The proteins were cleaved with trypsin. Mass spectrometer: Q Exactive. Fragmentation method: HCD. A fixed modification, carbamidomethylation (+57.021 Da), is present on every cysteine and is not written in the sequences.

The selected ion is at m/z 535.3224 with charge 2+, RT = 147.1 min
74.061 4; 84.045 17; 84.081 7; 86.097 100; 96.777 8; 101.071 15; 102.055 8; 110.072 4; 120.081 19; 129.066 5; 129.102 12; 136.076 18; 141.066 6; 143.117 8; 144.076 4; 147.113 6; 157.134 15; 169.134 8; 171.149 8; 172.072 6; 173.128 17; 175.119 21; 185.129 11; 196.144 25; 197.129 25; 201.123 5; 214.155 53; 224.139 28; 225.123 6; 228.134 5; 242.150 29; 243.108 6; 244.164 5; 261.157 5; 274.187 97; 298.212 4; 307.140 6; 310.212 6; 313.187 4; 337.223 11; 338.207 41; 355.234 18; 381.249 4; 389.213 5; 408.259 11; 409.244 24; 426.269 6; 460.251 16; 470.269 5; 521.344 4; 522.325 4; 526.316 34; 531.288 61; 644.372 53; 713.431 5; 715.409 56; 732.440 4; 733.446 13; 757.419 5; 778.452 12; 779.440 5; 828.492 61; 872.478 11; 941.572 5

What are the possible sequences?
1. QLLALAADVR (secure, 99%)

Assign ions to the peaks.
* 84.045 = Q-NH3 immonium
* 86.097 = L/I immonium
* 101.071 = a1
* 157.134 = internal LA-CO
* 175.119 = y1
* 185.129 = internal LA
* 214.155 = a2
* 224.139 = b2-H2O
* 225.123 = b2-NH3
* 242.150 = b2
* 274.187 = y2
* 298.212 = internal LLA
* 337.223 = b3-H2O
* 338.207 = b3-NH3
* 355.234 = b3
* 389.213 = y3
* 408.259 = b4-H2O
* 409.244 = b4-NH3
* 426.269 = b4
* 460.251 = y4
* 521.344 = b5-H2O
* 522.325 = b5-NH3
* 526.316 = prec-H2O^2
* 531.288 = y5
* 644.372 = y6
* 715.409 = y7
* 778.452 = b8-H2O
* 828.492 = y8
* 941.572 = y9

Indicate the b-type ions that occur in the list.
b2, b3 and b4.

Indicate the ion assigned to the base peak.
What appears at m/z 86.097 is L/I immonium, namely the immonium ion of leucine or isoleucine.

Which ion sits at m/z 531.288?
That's y5 at m/z 531.288, in other words the last 5 residues (AADVR), charge 1+.

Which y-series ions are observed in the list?
y1, y2, y3, y4, y5, y6, y7, y8 and y9.